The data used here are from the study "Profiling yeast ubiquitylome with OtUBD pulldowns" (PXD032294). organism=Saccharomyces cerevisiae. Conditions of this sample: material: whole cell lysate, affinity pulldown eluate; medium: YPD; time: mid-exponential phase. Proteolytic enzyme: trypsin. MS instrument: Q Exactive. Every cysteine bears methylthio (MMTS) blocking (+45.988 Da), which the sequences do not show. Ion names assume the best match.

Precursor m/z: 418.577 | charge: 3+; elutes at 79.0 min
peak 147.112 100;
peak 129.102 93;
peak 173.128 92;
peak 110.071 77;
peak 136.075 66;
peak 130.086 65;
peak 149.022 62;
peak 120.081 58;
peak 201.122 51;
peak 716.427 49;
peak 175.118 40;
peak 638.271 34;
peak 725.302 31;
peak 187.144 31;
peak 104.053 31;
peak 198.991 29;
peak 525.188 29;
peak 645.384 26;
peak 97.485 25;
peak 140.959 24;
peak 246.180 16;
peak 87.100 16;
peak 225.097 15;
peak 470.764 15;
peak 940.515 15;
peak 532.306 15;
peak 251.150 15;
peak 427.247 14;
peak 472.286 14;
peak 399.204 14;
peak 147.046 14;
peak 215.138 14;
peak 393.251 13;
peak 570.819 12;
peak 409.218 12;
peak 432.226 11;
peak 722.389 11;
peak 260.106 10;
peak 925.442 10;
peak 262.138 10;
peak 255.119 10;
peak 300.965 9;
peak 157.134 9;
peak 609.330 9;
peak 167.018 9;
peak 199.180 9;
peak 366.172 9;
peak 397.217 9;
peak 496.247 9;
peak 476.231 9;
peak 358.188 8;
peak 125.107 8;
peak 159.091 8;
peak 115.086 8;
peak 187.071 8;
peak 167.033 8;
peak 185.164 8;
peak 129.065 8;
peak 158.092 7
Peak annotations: 110.071 is immonium H; 129.102 is y1-H2O; 130.086 is y1-NH3; 147.112 is y1; 173.128 is a2; 201.122 is b2; 246.180 is y2; 409.218 is internal ISHA; 427.247 is y8++; 470.764 is y9++; 532.306 is y5; 570.819 is y11++; 609.330 is b6; 645.384 is y6; 716.427 is y7; 940.515 is y9
Peptide: LSISHAIAQSVK
Match probability: 0.99
Next best: none in contention
Modified residues: none; Molecular formula: C55H96N16O17; Calculated monoisotopic mass: 1252.7139 Da; Backbone bonds with an ion: 9 of 11; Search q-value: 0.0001; Species: Saccharomyces cerevisiae; Order taken from the database: A8-S10